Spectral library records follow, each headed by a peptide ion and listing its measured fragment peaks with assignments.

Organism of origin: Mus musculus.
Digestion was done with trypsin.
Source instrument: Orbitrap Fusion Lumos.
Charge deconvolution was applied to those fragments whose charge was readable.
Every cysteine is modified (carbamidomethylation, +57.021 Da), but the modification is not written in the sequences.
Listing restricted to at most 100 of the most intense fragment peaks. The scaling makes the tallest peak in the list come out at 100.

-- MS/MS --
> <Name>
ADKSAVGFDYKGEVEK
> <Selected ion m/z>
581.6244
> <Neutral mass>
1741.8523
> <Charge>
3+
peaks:
129.102|7 "y1-H2O"
136.075|2 "imm(Y)"
147.113|3 "y1"
258.144|1 "y2-H2O"
397.208|1
506.595|1
545.302|1
561.286|4 "y5"
572.302|1 "b6"
689.382|2 "y6"
692.337|2
759.389|4
852.444|13 "y7"
891.425|3 "b9"
1171.557|6 "y10"
1270.626|3 "y11"
1341.664|5 "y12"
1428.698|19 "y13"
1556.793|11 "y14"
1596.751|1 "b15"
1628.765|6
1671.821|4 "y15"
1724.844|10
1742.857|100 "parent"
Conf.: near certain